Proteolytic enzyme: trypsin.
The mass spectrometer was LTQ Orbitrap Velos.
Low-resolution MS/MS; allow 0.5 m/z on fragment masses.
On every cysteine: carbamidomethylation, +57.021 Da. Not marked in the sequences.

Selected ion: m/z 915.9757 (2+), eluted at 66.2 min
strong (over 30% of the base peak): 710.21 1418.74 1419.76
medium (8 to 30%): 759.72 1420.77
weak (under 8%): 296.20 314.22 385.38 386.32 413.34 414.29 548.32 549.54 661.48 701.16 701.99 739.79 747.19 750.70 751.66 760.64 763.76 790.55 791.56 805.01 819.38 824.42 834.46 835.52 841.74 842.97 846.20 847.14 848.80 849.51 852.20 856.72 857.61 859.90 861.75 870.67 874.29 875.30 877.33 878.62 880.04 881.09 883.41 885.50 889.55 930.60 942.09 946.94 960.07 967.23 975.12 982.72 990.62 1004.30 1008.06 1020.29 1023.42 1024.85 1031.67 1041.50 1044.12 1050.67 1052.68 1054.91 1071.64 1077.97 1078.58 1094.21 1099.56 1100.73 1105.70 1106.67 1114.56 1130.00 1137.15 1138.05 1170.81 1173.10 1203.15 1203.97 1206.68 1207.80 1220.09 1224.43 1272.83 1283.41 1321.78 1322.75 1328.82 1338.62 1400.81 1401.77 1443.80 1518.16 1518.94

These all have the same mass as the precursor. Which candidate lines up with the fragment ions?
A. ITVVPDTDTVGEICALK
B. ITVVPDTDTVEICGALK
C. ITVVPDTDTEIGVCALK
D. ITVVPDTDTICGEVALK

(B)
Match counts for b and y ions: 17 for A, 21 for B, 17 for C and 17 for D.

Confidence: almost certain, 99%
Fragment annotation: y13 (1418.74), y13 iso1 (1419.76), y13 2+ (710.21), y14 2+ (759.72), y7 (790.55), b3-H2O (296.20), b4 (413.34), y6 (661.48), a4 (385.38), y9 (990.62), y5 (548.32), y7 iso1 (791.56), y13-NH3 (1401.77), y11 (1206.68), y13-H2O (1400.81), y10 (1105.70), y8 (889.55), y12 (1321.78), b10 (1041.50), y10 iso1 (1106.67), b4 iso1 (414.29), y11 iso1 (1207.80), y12 iso1 (1322.75)